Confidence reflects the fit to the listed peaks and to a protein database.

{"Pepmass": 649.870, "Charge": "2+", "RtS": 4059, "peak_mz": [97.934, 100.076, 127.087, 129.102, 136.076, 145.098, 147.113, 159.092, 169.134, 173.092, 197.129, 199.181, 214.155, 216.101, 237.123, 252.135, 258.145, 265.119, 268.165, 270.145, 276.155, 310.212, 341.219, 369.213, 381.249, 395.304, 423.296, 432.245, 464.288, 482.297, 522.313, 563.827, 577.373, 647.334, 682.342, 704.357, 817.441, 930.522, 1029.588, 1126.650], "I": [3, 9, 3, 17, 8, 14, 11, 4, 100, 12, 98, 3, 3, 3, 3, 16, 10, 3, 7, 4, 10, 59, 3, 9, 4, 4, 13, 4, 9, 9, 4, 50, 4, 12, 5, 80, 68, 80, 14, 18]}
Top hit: ATPVLLGTNGVEK, firm
Modifications: none | Share of listed intensity explained: 92% | Source protein: Malate dehydrogenase (NEMVEDRAFT_v1g215948, A7SQS1) | Residues: 207-219 | Protein's organism: Nematostella vectensis | Measured neutral mass: 1297.725 Da | Residues whose order the peaks leave open: A1-T2, T8-N9, G10-V11
Fragment ions: 129.10 is y1-H2O; 145.10 is a2; 147.11 is y1; 169.13 is internal-PV-CO; 173.09 is b2; 197.13 is internal-PV; 252.14 is b3-H2O; 258.15 is y2-H2O; 270.15 is b3; 276.16 is y2; 310.21 is internal-PVL; 341.22 is a4; 369.21 is b4; 423.30 is internal-PVLL; 432.25 is y4; 464.29 is b5-H2O; 482.30 is b5; 563.83 is y11 2+; 577.37 is b6-H2O; 647.33 is y6; 704.36 is y7; 817.44 is y8; 930.52 is y9; 1029.59 is y10; 1126.65 is y11

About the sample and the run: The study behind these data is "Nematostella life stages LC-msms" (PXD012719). The biological source of the sample is Nematostella vectensis. Digest: trypsin. Spectra were recorded on Q Exactive using HCD fragmentation.